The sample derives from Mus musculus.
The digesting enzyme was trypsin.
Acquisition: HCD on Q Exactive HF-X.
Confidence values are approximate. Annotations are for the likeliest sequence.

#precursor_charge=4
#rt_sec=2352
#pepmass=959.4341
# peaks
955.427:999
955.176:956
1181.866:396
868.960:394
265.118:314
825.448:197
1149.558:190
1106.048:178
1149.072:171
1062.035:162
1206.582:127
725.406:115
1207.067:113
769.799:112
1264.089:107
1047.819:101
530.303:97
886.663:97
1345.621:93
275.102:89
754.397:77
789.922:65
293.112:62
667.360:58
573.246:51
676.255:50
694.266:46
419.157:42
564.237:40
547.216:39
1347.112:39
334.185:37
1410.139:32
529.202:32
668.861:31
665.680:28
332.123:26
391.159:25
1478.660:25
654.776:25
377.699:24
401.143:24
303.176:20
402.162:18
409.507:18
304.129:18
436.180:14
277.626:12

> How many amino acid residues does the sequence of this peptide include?
Its length is 34 residues.

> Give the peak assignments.
530.303 y5
667.360 y6
334.185 y6(2+)
754.397 y7
377.699 y7(2+)
668.861 y12(2+)
725.406 y13(2+)
789.922 y14(2+)
825.448 y15(2+)
868.960 y16(2+)
1062.035 y19(2+)
1149.072 y21(2+)
1206.582 y22(2+)
1264.089 y23(2+)
1345.621 y24(2+)
1410.139 y25(2+)
1478.660 y26(2+)
1047.819 y28(3+)
293.112 b2
694.266 b6
573.246 b10(2+)
654.776 b11(2+)
769.799 b13(2+)
275.102 b2-H2O
332.123 b3-H2O
419.157 b4-H2O
547.216 b5-H2O
676.255 b6-H2O
564.237 b10-H2O(2+)
265.118 a2
955.176 p-NH3(4+)
402.162 internal GSQE
436.180 internal YGSQ
955.427 p-NH3(4+) 13C

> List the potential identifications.
EYGSQEGKHEYDDSSEEQSAEIRGQLQSHGVQAR, 0.99

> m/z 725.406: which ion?
At m/z 725.406: y13(2+), corresponding to the last 13 residues (IRGQLQSHGVQAR), charge 2+.